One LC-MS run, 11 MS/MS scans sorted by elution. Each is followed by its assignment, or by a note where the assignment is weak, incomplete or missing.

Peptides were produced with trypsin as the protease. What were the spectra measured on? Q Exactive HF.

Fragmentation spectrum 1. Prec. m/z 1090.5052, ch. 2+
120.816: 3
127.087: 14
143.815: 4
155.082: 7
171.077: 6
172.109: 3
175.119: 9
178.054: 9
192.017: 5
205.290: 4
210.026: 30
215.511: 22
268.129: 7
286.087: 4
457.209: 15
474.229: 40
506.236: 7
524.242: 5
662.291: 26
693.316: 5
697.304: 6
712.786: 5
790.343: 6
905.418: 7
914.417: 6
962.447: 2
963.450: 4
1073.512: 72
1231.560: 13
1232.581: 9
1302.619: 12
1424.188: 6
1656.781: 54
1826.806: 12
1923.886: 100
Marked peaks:
1923.886 y20
1073.512 y10
1656.781 y17
474.229 y4
662.291 y6
457.209 y4-NH3
127.087 internal-GP-CO
1231.560 y12
1826.806 y19
1302.619 y13
175.119 y1
268.129 internal-GPP[Oxidation]
506.236 b7-H2O
155.082 internal-GP
905.418 y19-NH3 2+
790.343 y7
171.077 internal-P[Oxidation]G
524.242 b7
172.109 a3
962.447 y20 2+
Top candidate: GAAGPP[Oxidation]GPP[Oxidation]GSAGTP[Oxidation]GLQGMP[Oxidation]GER (0.35); alternatively something unlisted (0.65)

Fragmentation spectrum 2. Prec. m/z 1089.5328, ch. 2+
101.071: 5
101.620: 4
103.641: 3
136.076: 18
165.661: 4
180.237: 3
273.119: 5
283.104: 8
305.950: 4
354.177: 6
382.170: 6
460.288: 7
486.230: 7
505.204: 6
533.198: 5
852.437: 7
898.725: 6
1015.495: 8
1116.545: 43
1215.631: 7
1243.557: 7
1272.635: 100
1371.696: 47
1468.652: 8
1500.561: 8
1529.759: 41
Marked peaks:
1272.635 y12
1371.696 y13
1116.545 y10
1529.759 y15
136.076 imm. Y
1015.495 y9
460.288 y4
1215.631 y11
852.437 y8
273.119 internal-SQG
533.198 b5-NH3
101.071 imm. Q
Top candidate: YSQGNVSAVGVTYD[Dehydrated]GHTALTR (0.25); alternatively YSQGNVSAVGVTYDGHT[Dehydrated]ALTR (0.10); alternatively something unlisted (0.65)
The fragments leave the site open.

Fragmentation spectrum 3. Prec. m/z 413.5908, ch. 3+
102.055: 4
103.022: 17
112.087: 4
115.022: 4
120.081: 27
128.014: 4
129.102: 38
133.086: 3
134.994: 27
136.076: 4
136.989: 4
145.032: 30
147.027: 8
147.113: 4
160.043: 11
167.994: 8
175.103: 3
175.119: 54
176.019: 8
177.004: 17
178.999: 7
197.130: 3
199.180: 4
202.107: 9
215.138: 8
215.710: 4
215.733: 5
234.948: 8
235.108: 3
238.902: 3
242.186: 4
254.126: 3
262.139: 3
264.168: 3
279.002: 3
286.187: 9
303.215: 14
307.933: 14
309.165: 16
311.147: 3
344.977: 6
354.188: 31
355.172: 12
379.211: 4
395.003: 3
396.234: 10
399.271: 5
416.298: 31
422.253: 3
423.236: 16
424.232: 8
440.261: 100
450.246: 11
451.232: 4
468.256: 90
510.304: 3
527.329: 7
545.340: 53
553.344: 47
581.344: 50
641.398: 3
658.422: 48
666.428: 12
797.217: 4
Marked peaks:
440.261 a4
468.256 b4
175.119 y1
545.340 y4
581.344 b5
658.422 y5
553.344 a5
416.298 y3
303.215 y2
355.172 b3
450.246 b4-H2O
286.187 y2-NH3
215.138 internal-TL
527.329 y4-H2O
399.271 y3-NH3
102.055 imm. E
242.186 internal-LK
451.232 b4-NH3
112.087 imm. R-NH3
264.168 y4-H2O 2+
641.398 y5-NH3
197.130 internal-TL-H2O
254.126 b2
Top candidate: RD[Dehydrated]TLLLELKR (0.80); alternatively RDT[Dehydrated]LLLELKR (0.05)
The fragments leave the site open.

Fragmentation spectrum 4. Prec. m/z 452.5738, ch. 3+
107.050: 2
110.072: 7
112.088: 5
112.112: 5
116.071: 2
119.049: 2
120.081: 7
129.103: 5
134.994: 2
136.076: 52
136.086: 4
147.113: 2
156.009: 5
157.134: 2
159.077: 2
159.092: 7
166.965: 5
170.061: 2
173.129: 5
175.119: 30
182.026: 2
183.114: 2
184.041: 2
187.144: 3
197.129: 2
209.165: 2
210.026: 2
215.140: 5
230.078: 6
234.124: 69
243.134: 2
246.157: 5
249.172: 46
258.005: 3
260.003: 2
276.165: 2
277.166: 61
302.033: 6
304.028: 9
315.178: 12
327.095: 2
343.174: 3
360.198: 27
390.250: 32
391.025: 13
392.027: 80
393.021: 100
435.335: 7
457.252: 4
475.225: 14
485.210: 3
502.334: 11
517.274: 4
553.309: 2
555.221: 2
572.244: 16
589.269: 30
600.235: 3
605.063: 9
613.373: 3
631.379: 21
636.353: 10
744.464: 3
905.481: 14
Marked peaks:
277.166 b2
136.076 imm. Y
249.172 a2
390.250 b3
589.269 y5
175.119 y1
360.198 y3
572.244 y5-NH3
475.225 y4
636.353 b5-H2O
110.072 imm. H
230.078 internal-ND
246.157 y2
112.112 a1
215.140 internal-TL
112.088 imm. R-NH3
343.174 y3-NH3
187.144 internal-TL-CO
553.309 b4
197.129 internal-TL-H2O
Top candidate: [Delta:H(2)C(2)]-IHLYTLNDNAR (0.85); alternatively something unlisted (0.15)

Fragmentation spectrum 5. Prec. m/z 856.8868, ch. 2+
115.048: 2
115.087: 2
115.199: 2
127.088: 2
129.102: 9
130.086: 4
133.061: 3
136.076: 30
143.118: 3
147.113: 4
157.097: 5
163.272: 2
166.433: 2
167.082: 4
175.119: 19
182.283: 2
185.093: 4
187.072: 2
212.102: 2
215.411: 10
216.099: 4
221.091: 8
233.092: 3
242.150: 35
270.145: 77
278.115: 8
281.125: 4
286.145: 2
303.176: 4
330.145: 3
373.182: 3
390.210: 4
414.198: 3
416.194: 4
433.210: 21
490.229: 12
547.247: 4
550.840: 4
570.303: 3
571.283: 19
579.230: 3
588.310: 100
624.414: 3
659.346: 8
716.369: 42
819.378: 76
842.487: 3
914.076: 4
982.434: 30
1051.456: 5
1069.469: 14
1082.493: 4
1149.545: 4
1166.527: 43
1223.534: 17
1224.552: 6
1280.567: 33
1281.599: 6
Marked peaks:
588.310 y5
270.145 b3
819.378 y8
1166.527 y11
716.369 y7
242.150 a3
1280.567 y13
982.434 y9
136.076 imm. Y
433.210 b4
175.119 y1
571.283 y5-NH3
1223.534 y12
1069.469 y10
490.229 b5
221.091 internal-YG
278.115 internal-YGG
659.346 y6
1051.456 y10-H2O
157.097 internal-PS-CO
216.099 internal-SQ
390.210 y3
303.176 y2
167.082 internal-PS-H2O
185.093 internal-PS
547.247 b6
570.303 y5-H2O
373.182 y3-NH3
414.198 internal-PTSQ
212.102 internal-GGP
Top candidate: [+42.0106]-GGLYGGPSYCGAPTSQR (0.40); alternatively something unlisted (0.60)

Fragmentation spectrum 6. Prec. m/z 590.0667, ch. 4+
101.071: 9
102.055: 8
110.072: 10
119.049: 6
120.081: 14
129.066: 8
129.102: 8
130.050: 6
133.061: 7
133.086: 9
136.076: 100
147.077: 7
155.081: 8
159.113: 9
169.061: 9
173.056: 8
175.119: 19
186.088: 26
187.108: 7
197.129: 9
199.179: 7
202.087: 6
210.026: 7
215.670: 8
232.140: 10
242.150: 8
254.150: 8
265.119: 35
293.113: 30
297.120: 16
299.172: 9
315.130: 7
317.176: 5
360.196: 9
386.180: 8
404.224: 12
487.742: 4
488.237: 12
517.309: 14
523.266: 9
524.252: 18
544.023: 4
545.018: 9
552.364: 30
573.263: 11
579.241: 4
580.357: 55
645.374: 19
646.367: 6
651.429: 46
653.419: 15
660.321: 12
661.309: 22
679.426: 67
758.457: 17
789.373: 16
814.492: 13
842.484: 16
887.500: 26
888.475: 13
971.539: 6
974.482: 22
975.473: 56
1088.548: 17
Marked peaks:
136.076 imm. Y
679.426 b7
975.473 y8
580.357 b6
651.429 a7
265.119 internal-YE-CO
552.364 a6
293.113 internal-YE
186.088 internal-GQ
175.119 y1
1088.548 y9
789.373 y6
842.484 b8
297.120 internal-EGQ-H2O
814.492 a8
660.321 y5
488.237 y8 2+
232.140 b5-H2O 2+
110.072 imm. H
299.172 internal-GQL
523.266 y4
101.071 imm. Q
159.113 internal-SV-CO
360.196 y3
155.081 internal-PG
254.150 internal-PGV
102.055 imm. E
242.150 internal-QL
187.108 internal-SV
315.130 internal-EGQ
971.539 b9
Top candidate: GLRPGVVYEGQLISVQ[Deamidated]HYGQR (0.70); alternatively GLRPGVVYEGQLISVQHYGQ[Deamidated]R (0.20)
The fragments leave the site open.

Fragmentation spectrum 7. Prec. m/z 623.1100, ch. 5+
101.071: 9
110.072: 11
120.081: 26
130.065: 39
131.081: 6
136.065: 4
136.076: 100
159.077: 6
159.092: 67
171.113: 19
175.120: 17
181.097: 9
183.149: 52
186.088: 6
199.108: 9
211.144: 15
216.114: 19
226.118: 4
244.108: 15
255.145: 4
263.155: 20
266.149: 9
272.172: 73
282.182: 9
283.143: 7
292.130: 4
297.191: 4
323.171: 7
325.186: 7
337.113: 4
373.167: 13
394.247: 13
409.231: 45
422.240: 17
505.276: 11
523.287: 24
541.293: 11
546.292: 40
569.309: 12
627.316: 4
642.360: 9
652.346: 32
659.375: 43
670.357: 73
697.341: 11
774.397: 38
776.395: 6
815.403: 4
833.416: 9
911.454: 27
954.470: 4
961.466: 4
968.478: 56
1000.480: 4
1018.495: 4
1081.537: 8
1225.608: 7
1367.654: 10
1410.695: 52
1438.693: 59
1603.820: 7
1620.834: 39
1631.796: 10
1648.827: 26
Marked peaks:
136.076 imm. Y
272.172 y2
670.357 b7
159.092 imm. W
1438.693 y13
968.478 y8
183.149 internal-PI-CO
409.231 y3
659.375 y5
546.292 y4
774.397 y6
652.346 b7-H2O
911.454 y7
1648.827 y15
120.081 imm. F
523.287 b6
171.113 a2
216.114 internal-GW-CO
422.240 internal-PPAGV
175.120 y1
244.108 internal-GW
211.144 internal-PI
569.309 internal-PPAGVF
110.072 imm. H
541.293 y9 2+
505.276 b6-H2O
1631.796 y15-NH3
1367.654 y12
181.097 b2-H2O
282.182 internal-PIA
266.149 internal-PPA
101.071 imm. Q
833.416 b8
199.108 b2
642.360 a7
325.186 internal-PAGV
323.171 internal-PPAG
186.088 internal-QG
131.081 internal-SA-CO
776.395 y14 2+
159.077 internal-SA
1018.495 b10
292.130 internal-YQ
255.145 y2-NH3
226.118 internal-PAG
815.403 b8-H2O
961.466 b9
954.470 y18 2+
627.316 y11 2+
1000.480 b10-H2O
Top candidate: TPPAGVFYQGWSATPIANGS[Formyl]LGHDIHHPR (0.85); alternatively something unlisted (0.15)

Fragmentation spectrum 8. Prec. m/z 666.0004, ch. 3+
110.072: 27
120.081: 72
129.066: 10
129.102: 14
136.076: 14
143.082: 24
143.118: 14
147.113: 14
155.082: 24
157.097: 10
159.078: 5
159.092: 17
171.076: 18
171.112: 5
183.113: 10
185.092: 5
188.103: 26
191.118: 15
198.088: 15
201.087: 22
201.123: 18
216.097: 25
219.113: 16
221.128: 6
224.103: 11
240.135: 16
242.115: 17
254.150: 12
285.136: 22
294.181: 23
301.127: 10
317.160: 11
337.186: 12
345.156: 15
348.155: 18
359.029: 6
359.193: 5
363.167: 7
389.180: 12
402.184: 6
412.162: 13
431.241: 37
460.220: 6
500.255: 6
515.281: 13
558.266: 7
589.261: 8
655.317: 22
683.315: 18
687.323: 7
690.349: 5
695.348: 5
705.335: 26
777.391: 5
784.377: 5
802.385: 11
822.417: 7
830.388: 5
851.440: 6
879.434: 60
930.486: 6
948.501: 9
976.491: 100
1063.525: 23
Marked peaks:
976.491 y8
120.081 imm. F
879.434 y7
431.241 y3
110.072 imm. H
705.335 y5-H2O
188.103 a2
216.097 b2
155.082 internal-PG
294.181 y2
1063.525 y9
285.136 internal-HF
201.087 internal-AE
201.123 internal-VT
348.155 internal-FAE
683.315 internal-PGVT[Formyl]YH
242.115 internal-SPG
219.113 internal-FA
345.156 b3-H2O
198.088 b2-H2O
191.118 internal-FA-CO
147.113 y1
129.102 y1-H2O
143.118 internal-GL-CO
136.076 imm. Y
254.150 internal-PGV
224.103 internal-SPG-H2O
157.097 internal-GV
183.113 internal-VT-H2O
363.167 b3
822.417 y6
159.078 internal-TG
171.112 internal-GL
359.193 internal-TGLS
185.092 internal-SP
Top candidate: NTFAEVTGLSPGVT[Formyl]YHFK (0.40); alternatively NTFAEVTGLS[Formyl]PGVTYHFK (0.40); alternatively something unlisted (0.20)
The fragments leave the site open.

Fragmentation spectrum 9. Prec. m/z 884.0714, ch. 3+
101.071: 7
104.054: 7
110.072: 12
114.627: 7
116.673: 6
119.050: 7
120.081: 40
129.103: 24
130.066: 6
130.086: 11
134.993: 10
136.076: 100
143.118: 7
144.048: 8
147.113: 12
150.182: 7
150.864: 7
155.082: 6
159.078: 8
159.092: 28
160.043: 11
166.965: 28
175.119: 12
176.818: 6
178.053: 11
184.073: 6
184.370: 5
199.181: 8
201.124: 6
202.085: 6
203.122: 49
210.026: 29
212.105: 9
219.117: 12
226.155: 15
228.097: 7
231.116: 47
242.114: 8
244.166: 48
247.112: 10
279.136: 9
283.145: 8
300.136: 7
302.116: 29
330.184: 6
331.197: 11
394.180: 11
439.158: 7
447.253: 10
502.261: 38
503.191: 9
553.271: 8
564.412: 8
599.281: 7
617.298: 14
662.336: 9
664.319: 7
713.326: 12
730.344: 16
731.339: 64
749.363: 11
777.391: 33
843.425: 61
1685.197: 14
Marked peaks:
136.076 imm. Y
843.425 y8
244.166 y2
120.081 imm. F
502.261 y5
129.103 y1-H2O
730.344 y7
226.155 y2-H2O
713.326 y7-NH3
219.117 a2
147.113 y1
331.197 y3
130.086 y1-NH3
394.180 b3
247.112 b2
104.054 imm. M
599.281 y6-NH3
330.184 b3-CH4SO
Top candidate: M[+15.9949]VFTSSADGGSYICTGTLLNNGNSPK (0.90)

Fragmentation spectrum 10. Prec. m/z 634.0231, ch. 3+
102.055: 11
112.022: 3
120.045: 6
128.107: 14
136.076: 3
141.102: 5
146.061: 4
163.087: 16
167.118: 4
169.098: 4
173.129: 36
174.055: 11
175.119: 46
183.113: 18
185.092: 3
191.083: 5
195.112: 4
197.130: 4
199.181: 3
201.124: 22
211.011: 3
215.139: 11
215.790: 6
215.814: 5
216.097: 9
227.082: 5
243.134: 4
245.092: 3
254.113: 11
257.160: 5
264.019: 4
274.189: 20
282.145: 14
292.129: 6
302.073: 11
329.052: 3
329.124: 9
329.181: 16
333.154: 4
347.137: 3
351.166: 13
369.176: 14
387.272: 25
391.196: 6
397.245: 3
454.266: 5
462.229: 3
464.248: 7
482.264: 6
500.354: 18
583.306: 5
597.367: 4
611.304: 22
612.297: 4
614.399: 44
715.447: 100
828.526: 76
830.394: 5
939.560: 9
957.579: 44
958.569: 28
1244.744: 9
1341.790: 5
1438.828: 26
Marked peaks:
715.447 y6
828.526 y7
175.119 y1
614.399 y5
957.579 y8
173.129 a2
1438.828 y13
387.272 y3
201.124 b2
611.304 internal-PPSSIE
274.189 y2
183.113 b2-H2O
500.354 y4
329.181 internal-LTN
282.145 internal-PPS
369.176 internal-PPSS
215.139 internal-LT
102.055 imm. E
216.097 internal-TN
939.560 y8-H2O
1244.744 y11
482.264 internal-PPSSI
391.196 b3
292.129 internal-TW[Trp->Kynurenin]
1341.790 y12
257.160 y2-NH3
141.102 internal-AP-CO
830.394 b8
597.367 y5-NH3
243.134 internal-IE
169.098 internal-AP
195.112 internal-PP
167.118 internal-PP-CO
197.130 internal-LT-H2O
185.092 internal-PS
462.229 b4
Top candidate: VTW[Trp->Kynurenin]APPSSIELTNLLVR (0.90)

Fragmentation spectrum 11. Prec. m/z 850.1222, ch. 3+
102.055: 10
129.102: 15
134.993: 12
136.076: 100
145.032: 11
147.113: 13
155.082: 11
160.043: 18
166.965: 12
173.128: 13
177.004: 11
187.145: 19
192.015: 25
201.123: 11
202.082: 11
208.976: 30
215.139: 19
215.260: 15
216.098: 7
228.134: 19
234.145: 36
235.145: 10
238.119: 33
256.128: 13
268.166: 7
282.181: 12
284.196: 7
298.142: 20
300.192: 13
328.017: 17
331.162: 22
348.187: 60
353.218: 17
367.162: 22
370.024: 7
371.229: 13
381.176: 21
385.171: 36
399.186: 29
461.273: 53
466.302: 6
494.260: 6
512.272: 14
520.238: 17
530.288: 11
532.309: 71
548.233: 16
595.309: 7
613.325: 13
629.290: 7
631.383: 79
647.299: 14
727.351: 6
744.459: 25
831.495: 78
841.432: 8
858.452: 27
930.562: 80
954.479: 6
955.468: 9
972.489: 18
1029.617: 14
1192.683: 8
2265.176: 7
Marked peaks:
136.076 imm. Y
930.562 y9
631.383 y6
831.495 y8
532.309 y5
348.187 y3
461.273 y4
234.145 y2
385.171 internal-PGTE
238.119 internal-PGT-H2O
399.186 b4-H2O
858.452 b8
744.459 y7
331.162 y3-NH3
298.142 b3-H2O
215.139 internal-IT
187.145 internal-IT-CO
228.134 internal-NL
972.489 b9
548.233 internal-PGTEY
129.102 y1-H2O
1029.617 y10
512.272 b5-H2O
647.299 internal-PGTEYV
147.113 y1
613.325 b6-H2O
173.128 internal-SI-CO
256.128 internal-PGT
371.229 internal-SIVA
300.192 internal-VSI
282.181 internal-VSI-H2O
530.288 b5
201.123 internal-SI
155.082 internal-PG
202.082 internal-NS
102.055 imm. E
955.468 b9-NH3
1192.683 y11
841.432 b8-NH3
284.196 internal-IVA
216.098 internal-TN
727.351 b7-H2O
954.479 b9-H2O
Top candidate: N[Deamidated]SITLTNLNPGTEYVVSIVALNSK (0.95)